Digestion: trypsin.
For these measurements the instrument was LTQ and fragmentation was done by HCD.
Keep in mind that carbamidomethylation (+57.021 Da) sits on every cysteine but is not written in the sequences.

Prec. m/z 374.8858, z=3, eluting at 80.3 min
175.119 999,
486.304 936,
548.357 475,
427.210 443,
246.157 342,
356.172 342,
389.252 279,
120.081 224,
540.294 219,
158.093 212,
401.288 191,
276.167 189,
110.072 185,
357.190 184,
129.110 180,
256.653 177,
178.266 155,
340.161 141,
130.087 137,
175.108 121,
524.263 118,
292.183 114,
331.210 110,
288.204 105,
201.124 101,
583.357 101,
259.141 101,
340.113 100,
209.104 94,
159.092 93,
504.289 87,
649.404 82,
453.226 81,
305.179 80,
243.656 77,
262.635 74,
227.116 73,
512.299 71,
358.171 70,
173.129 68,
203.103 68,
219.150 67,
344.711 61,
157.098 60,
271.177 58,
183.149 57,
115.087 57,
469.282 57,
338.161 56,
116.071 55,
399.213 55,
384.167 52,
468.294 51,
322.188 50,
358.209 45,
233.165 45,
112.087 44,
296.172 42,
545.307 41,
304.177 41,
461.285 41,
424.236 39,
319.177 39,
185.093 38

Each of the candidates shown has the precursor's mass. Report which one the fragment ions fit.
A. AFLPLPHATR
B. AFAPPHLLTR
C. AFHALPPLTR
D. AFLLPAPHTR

AFHALPPLTR (C). Matched b and y ions stand at 2 for A, 3 for B, 11 for C and 2 for D.

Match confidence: 0.99
Assignments: 110.072 is immonium H, 112.087 is immonium R-NH3, 120.081 is immonium F, 158.093 is y1-NH3, 175.119 is y1, 209.104 is internal HA, 243.656 is y4^2+, 259.141 is y2-NH3, 276.167 is y2, 292.183 is y5^2+, 319.177 is b6^2+, 322.188 is internal HAL, 338.161 is b3-H2O, 356.172 is b3, 389.252 is y3, 399.213 is a4, 427.210 is b4, 468.294 is y4-H2O, 469.282 is y4-NH3, 486.304 is y4, 512.299 is a5, 540.294 is b5, 583.357 is y5